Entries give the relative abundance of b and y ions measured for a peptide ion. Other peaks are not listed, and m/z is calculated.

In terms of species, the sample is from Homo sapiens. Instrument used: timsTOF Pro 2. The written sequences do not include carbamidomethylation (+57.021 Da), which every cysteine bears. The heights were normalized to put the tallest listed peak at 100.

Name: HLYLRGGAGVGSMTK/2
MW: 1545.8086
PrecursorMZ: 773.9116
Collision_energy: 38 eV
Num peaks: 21
248.160 100 y2
251.150 100 b2
379.201 49 y3
414.214 55 b3
523.254 53 y5
527.298 22 b4
622.323 41 y6
679.344 39 y7
683.399 20 b5
750.381 49 y8
797.442 20 b7
807.403 20 y9
864.424 41 y10
925.500 25 b9
1020.526 82 y11
1024.569 65 b10
1081.590 76 b11
1168.622 49 b12
1296.673 45 y13
1299.663 41 b13
1409.757 20 y14

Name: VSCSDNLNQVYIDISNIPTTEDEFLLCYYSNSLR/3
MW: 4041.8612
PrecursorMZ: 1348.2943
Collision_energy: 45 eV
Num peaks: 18
489.278 36 y4
663.240 33 b6
890.367 48 b8
904.912 37 y14^2
1018.426 14 b9
1054.486 99 y17^2
1062.467 32 y8
1117.494 16 b10
1175.551 100 y9
1211.565 32 y20^2
1280.558 40 b11
1288.635 34 y10
1325.621 100 y22^2
1382.163 42 y23^2
1393.642 49 b12
1435.704 36 y11
1463.694 30 y24^2
1621.753 33 b14

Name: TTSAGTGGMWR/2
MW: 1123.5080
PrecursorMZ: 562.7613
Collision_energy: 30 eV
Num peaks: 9
361.172 7 b4
361.198 28 y2
418.193 21 b5
549.260 15 y4
606.282 79 y5
707.329 42 y6
764.351 100 y7
835.388 36 y8
922.420 36 y9

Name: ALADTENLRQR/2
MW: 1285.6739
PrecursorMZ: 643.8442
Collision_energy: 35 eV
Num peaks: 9
303.178 63 y2
472.240 67 b5
572.363 100 y4
715.326 58 b7
815.448 17 y6
916.496 73 y7
984.511 47 b9
1031.523 18 y8
1112.569 43 b10

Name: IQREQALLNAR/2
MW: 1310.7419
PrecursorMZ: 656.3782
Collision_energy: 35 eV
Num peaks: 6
246.156 55 y2
473.283 100 y4
655.352 81 b5
657.404 43 y6
839.473 66 b7
914.505 42 y8

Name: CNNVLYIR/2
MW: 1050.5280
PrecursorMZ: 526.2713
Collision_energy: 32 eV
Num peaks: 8
275.081 21 b2
288.203 20 y2
389.124 64 b3
451.266 50 y3
564.350 90 y4
663.419 100 y5
777.462 65 y6
891.505 46 y7